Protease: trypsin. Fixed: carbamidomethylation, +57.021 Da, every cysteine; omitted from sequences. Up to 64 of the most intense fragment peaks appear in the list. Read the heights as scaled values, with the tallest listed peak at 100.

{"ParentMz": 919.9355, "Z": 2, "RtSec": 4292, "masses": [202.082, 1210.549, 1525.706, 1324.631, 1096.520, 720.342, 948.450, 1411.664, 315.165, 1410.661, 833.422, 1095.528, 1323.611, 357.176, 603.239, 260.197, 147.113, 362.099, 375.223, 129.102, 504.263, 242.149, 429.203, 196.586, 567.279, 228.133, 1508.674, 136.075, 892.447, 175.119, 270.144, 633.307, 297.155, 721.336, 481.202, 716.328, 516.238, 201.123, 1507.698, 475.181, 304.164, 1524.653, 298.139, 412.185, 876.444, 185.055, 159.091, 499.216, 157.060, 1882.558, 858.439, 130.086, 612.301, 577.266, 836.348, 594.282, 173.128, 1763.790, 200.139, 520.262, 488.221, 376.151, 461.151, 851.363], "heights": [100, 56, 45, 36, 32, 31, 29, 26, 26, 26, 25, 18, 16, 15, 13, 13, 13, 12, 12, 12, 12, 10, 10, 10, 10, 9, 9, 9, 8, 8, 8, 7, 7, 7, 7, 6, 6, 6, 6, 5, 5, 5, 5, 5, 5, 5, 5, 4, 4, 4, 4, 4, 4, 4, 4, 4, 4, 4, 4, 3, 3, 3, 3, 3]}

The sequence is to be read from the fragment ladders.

The neutral mass calculated from the precursor m/z 919.9355 and charge 2+ is 1837.856 Da.

Reading the y ions from the C-terminus, with water plus a proton (19.018) as the start:
y1 147.113: +128.095 = K
y2 260.197: +113.084 = L/I
y3 375.223: +115.026 = D
y4 504.263: +129.040 = E
y5 633.307: +129.044 = E
y6 720.342: +87.035 = S
y7 833.422: +113.080 = L/I
y8 948.450: +115.028 = D
y9 1095.528: +147.078 = F
y10 1210.549: +115.021 = D
y12 1410.661: +200.112 = a gap consistent with L/I + S, or T + V
From the last y ion to the whole peptide (MH+): 428.20 = a gap, not read here

b series read N-terminus first; origin at a proton (1.007):
b2 202.082: +201.075 = a gap consistent with N + S
b3 315.165: +113.083 = L/I
b4 429.203: +114.038 = N
b5 516.238: +87.035 = S

Between the cleavages of b 516.238 and y 1210.549, by the precursor mass: 113.08 = L/I

From these steps alone: [gap 201.075]LNSLDFDLSEEDLK. Leu and Ile weigh the same, so both are written L.

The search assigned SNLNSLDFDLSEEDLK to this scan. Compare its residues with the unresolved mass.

201.075 = SN (calculated 201.075)
Peptide mass: 1837.858 Da (calculated).

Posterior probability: 0.99
Fragment assignments:
202.082,b2+
1210.549,y10+
720.342,y6+
948.450,y8+
1411.664,y12+ isotope
315.165,b3+
1410.661,y12+
833.422,y7+
1095.528,y9+
260.197,y2+
147.113,y1+
375.223,y3+
129.102,y1-H2O+
504.263,y4+
429.203,b4+
228.133,internal NL
633.307,y5+
297.155,b3-H2O+
516.238,b5+
201.123,internal SL
298.139,b3-NH3+
412.185,b4-NH3+
185.055,b2-NH3+
499.216,b5-NH3+
130.086,y1-NH3+
612.301,b6-NH3+
173.128,internal SL-CO
200.139,internal NL-CO
461.151,internal SEED